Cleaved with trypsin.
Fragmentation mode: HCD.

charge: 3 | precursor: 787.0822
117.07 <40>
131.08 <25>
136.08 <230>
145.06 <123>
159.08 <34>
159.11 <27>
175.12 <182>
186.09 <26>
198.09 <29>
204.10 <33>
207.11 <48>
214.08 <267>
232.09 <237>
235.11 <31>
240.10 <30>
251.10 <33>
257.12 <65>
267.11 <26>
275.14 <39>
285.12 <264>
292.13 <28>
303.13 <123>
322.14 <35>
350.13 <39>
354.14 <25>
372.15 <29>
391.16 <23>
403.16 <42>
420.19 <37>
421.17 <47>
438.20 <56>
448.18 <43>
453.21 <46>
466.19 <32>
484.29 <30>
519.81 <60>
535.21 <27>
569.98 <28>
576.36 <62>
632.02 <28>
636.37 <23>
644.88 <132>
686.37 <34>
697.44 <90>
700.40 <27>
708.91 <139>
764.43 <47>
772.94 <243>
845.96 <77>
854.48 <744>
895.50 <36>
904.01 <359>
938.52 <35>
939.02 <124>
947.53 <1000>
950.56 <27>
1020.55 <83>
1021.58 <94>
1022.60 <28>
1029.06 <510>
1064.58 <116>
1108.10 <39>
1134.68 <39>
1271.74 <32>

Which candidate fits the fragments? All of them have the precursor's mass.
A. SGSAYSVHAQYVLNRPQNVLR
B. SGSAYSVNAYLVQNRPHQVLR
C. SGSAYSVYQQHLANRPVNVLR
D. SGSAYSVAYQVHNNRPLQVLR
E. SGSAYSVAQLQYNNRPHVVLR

C, SGSAYSVYQQHLANRPVNVLR. The b and y ions that match come to 11 for A, 11 for B, 18 for C, 11 for D and 11 for E.

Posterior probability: 99%
Assignments:
- a2, 117.07
- internal SA-CO, 131.08
- imm Y, 136.08
- b2, 145.06
- internal SA, 159.08
- y1, 175.12
- internal AN, 186.09
- a3, 204.10
- internal AY-CO, 207.11
- b3-H2O, 214.08
- b3, 232.09
- internal AY, 235.11
- internal YS, 251.10
- internal QQ, 257.12
- a4, 275.14
- b4-H2O, 285.12
- internal YQ, 292.13
- b4, 303.13
- internal SAY, 322.14
- internal YQQ, 420.19
- a5, 438.20
- b5-H2O, 448.18
- b5, 466.19
- y8++, 484.29
- y9++, 519.81
- b6-H2O, 535.21
- y10++, 576.36
- y11-NH3++, 636.37
- y11++, 644.88
- y6, 697.44
- y12-NH3++, 700.40
- y12++, 708.91
- y13-NH3++, 764.43
- y13++, 772.94
- y14-NH3++, 845.96
- y14++, 854.48
- y15-NH3++, 895.50
- y15++, 904.01
- y16-H2O++, 938.52
- y16-NH3++, 939.02
- y16++, 947.53
- y8-NH3, 950.56
- y17-NH3++, 1020.55
- y17++, 1029.06
- y18++, 1064.58
- y19++, 1108.10
- y10-NH3, 1134.68
- y11-NH3, 1271.74